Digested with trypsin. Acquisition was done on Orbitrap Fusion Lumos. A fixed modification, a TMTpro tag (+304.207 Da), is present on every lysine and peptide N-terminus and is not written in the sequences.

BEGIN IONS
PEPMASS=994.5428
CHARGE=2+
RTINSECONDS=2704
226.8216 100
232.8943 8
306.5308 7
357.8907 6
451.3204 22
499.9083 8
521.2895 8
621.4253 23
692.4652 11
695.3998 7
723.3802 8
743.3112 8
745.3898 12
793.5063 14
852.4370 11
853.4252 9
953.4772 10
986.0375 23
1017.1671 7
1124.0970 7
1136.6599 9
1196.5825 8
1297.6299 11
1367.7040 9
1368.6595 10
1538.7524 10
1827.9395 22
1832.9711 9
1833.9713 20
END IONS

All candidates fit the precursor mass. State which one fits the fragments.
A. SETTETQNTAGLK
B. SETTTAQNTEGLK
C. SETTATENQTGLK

A (SETTETQNTAGLK).

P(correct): 99%
Marked peaks:
451.3204,y1
521.2895,b2
621.4253,y3
692.4652,y4
723.3802,b4
793.5063,y5
852.4370,b5
953.4772,b6
986.0375,prec-NH3++
1136.6599,y8